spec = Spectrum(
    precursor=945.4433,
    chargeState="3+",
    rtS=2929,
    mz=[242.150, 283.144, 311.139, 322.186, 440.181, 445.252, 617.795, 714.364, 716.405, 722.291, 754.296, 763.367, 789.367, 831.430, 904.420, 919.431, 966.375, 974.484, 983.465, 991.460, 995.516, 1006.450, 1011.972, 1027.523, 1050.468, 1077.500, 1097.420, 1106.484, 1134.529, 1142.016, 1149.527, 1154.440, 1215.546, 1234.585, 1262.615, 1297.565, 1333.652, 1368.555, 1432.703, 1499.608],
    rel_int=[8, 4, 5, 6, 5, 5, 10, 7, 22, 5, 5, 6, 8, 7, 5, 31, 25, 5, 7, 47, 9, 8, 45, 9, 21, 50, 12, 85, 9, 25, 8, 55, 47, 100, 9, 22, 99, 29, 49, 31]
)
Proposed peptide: AAVYFEMGQFEEVVKDC(cam)DTAVNVGR
Confidence in the match: almost certain
Modified residues: carbamidomethylation on C17
Chemical formula: C123H188N32O41S2
Theoretical neutral mass: 2833.3051 Da
Precursor error: +1.0 ppm
Bond coverage: 15 of 24
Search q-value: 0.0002
Source protein: STI1 domain-containing protein (PPAR00522_LOCUS22116, A0A7S0VN33)
What each peak is: 445.252 -> y4 | 716.405 -> y7 +TAV | 831.430 -> y8 +D | 991.460 -> y9 +C(cam) | 1106.484 -> y10 +D | 1234.585 -> y11 +K | 617.795 -> y11++ | 1333.652 -> y12 +V | 1432.703 -> y13 +V | 919.431 -> y16++ +FEE | 983.465 -> y17++ +Q | 1011.972 -> y18++ +G | 1077.500 -> y19++ +M | 1142.016 -> y20++ +E | 1215.546 -> y21++ +F | 242.150 -> b3 +AAV | 283.144 -> int(YF-CO) | 311.139 -> int(YF) | 440.181 -> int(YFE)

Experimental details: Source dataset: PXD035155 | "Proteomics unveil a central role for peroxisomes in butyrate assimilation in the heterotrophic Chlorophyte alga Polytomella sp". Species: Polytomella sp. SAG 198.80. The peptides come from proteins digested with trypsin. Instrument used: Q Exactive HF.